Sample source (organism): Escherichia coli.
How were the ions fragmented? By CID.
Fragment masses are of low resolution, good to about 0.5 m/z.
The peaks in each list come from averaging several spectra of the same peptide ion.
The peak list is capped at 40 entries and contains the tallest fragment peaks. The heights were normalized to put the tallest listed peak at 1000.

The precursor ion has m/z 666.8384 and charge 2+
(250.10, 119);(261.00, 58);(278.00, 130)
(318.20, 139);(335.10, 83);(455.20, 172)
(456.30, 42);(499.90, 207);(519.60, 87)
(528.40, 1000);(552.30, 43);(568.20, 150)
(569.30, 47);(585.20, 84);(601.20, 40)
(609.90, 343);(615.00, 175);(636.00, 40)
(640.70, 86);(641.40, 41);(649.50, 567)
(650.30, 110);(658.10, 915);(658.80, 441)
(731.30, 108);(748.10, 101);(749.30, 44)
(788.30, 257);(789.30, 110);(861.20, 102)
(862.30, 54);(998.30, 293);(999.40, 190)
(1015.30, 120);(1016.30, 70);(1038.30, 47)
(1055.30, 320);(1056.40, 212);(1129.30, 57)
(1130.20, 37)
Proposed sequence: NYGPLGYIHNGK (99%)
Modified residues: none
Molecular formula: C61H89N17O17
Explained intensity: 80%
Bond coverage: 9 of 11
Protein match: L-asparaginase 2 (ansB, P00805)
Stretches of unproven order: P4-L5, G11-K12
Identified fragments: 318.20 is y3, 455.20 is y4, 568.20 is y5, 731.30 is y6, 788.30 is y7, 499.90 is y9^2+, 1055.30 is y10, 528.40 is y10^2+, 609.90 is y11^2+, 278.00 is b2, 335.10 is b3, 1015.30 is b9, 1129.30 is b10, 1038.30 is y10-NH3, 261.00 is b2-NH3, 585.20 is b6-NH3, 748.10 is b7-NH3, 861.20 is b8-NH3, 250.10 is a2, 998.30 is y9 or b9-NH3, 658.10 is parent-H2O^2+, 658.80 is parent-NH3^2+, 456.30 is y4 M+1, 569.30 is y5 M+1, 789.30 is y7 M+1, 862.30 is b8-NH3 M+1, 1016.30 is b9 M+1, 1056.40 is y10 M+1, 1130.20 is b10 M+1